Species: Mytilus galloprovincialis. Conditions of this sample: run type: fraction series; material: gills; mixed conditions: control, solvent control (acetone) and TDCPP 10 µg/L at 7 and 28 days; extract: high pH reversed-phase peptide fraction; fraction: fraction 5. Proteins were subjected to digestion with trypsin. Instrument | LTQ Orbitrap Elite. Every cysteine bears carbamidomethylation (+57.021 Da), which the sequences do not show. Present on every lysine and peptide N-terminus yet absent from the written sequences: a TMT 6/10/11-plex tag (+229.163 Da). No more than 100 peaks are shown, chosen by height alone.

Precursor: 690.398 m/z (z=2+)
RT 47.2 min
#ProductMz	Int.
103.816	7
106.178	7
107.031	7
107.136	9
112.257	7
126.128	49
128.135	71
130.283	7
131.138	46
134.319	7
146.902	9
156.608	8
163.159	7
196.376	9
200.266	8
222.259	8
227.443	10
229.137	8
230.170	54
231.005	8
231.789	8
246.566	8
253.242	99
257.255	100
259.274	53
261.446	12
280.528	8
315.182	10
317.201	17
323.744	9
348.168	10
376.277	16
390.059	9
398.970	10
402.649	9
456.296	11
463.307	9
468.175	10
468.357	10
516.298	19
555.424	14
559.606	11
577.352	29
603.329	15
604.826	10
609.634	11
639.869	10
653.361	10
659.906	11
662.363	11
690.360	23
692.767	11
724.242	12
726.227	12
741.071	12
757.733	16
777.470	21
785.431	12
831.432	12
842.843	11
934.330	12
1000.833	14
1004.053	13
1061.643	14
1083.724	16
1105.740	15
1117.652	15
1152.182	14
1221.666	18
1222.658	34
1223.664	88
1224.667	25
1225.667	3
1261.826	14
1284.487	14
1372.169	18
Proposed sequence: SQASSINSK 90%
Mods: only the fixed ones
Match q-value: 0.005
Order taken from the database: Q2-A3, S5-I6
Peak assignments:
126.128  reporter ion
128.135  reporter ion
131.138  reporter ion
230.170  whole tag
317.201  b1
376.277  y1
463.307  y2
516.298  b3
577.352  y3
603.329  b4
777.470  y5
785.431  b6-18